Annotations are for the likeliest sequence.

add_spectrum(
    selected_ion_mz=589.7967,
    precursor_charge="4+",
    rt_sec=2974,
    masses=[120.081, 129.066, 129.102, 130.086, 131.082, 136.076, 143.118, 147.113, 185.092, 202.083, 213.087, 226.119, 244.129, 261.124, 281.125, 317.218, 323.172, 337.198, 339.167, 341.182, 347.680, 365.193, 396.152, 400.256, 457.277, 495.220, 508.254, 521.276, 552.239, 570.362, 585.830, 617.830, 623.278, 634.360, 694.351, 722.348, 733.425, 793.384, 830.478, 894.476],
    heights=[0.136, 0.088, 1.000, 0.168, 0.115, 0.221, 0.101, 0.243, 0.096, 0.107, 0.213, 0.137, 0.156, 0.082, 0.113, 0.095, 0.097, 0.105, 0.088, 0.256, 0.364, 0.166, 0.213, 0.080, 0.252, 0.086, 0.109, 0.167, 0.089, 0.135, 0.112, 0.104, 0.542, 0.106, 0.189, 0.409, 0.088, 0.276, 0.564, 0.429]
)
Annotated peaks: 147.113: y1+ +K; 317.218: y3+ +GL; 521.276: y5+ +GM[Oxidation]; 634.360: y6+ +L; 894.476: y8+ +PY; 617.830: y11++ +PDK; 129.066: b2+ +AG; 365.193: b4+ +VH; 508.254: b5+ +E[Methyl]; 623.278: b6+ +D; 722.348: b7+ +V; 793.384: b8+ +A; 129.102: y1-H2O+; 130.086: y1-NH3+; 400.256: y4-CH4SO+; 457.277: y5-CH4SO+; 570.362: y6-CH4SO+; 733.425: y7-CH4SO+; 830.478: y8-CH4SO+; 585.830: y11-CH4SO++; 337.198: a4+; 694.351: a7+; 341.182: internal PDK; 396.152: internal HE[Methyl]D; 495.220: internal VHE[Methyl]D; 136.076: imm(Y)
Match: AGVHE[Methyl]DVAAGSNPDKPYLGM[Oxidation]GLK (highly likely)
PTMs: methylation on E5 and oxidation on M20
Elemental formula: C102H162N28O34S
Calculated mass: 2355.1529 Da
Mass error: +2.0 ppm
Intensity explained: 77%
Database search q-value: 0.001
Protein match: Major outer sheath protein (TDE_0405, F7IWF6)
Protein positions: 309-331
Measured neutral mass: 2355.158 Da
Residues whose order the peaks leave open: A1-G2, V3-H4, A9-N12, P13-K15, P16-Y17, G19-M20, G21-L22

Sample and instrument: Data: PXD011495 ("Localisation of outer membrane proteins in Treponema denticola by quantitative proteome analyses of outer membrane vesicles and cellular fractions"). The sample was taken from Treponema denticola ATCC 35405. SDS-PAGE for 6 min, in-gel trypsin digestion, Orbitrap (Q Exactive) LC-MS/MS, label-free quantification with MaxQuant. Conditions of this sample: strain: ATCC 35405. The protein sample was treated with trypsin for digestion. Spectra were recorded on Q Exactive using HCD fragmentation.